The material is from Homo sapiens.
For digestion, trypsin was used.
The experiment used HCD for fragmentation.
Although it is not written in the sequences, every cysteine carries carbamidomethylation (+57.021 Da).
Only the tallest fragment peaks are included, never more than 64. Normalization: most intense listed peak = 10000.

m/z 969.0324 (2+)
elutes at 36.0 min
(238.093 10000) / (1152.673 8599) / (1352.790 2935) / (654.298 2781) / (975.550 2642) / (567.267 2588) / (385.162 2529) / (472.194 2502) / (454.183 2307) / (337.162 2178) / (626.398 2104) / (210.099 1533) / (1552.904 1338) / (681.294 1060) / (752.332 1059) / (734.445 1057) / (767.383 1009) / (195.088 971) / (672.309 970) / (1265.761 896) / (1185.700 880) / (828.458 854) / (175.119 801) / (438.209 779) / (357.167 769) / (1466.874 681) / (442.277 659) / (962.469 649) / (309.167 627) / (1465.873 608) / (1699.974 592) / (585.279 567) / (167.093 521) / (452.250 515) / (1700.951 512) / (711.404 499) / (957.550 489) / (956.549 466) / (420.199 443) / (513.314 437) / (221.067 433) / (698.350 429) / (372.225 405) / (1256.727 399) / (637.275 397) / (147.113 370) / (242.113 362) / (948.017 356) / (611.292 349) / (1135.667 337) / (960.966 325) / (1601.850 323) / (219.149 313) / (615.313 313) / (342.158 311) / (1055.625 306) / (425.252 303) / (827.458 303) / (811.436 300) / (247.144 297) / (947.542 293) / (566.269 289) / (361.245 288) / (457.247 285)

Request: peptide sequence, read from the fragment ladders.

Precursor m/z = 969.0324, charge = 2+, neutral mass = 1936.050 Da.

The y ions, taken from the C-terminus, build up from water plus a proton (19.018):
y1 175.119: +156.101 = R
y ion 442.277: +267.158 = a gap, left open
y ion 513.314: +71.037 = A
y ion 626.398: +113.084 = L/I
y ion 828.458: +202.060 = a gap that fits A + M, or D + S (order open)
y ion 956.549: +128.091 = K
y ion 1055.625: +99.076 = V
y ion 1152.673: +97.048 = P
y ion 1265.761: +113.088 = L/I
y ion 1352.790: +87.029 = S
y ion 1465.873: +113.083 = L/I
y ion 1552.904: +87.031 = S
y ion 1699.974: +147.070 = F
Last y ion to MH+: 237.08 = a gap, left open

Reading from the N-terminal end, the b series starts at a proton (1.007):
b ion 238.093: +237.086 = a gap, left open
b ion 385.162: +147.069 = F
b ion 472.194: +87.032 = S
b ion 585.279: +113.085 = L/I
b ion 672.309: +87.030 = S

So far the sequence reads [gap 237.086]FSLSLPVK[gap 202.060]LA[gap 267.158]R, with masses in place of the unread parts. Each L may be isoleucine.

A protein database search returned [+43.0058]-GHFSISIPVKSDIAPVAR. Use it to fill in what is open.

237.086 = [+43.0058]-GH (calculated 237.086)
202.060 = SD (calculated 202.059)
267.158 = PVA (calculated 267.158)
Total: 1936.053 Da calculated, 1936.050 Da from the precursor.

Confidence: 99%
Matched peaks: y1 175.119, a2 210.099, b2 238.093, a3 357.167, b3 385.162, y4-17 425.252, y4 442.277, b4-18 454.183, b4 472.194, y5 513.314, b5-18 567.267, b5 585.279, y6 626.398, b6-18 654.298, b6 672.309, b7-18 767.383, y8-17 811.436, y8 828.458, y9 956.549, y9 iso1 957.550, y10 1055.625, y11 1152.673, y12 1265.761, y13 1352.790, y14 1465.873, y14 iso1 1466.874, y15 1552.904, y16 1699.974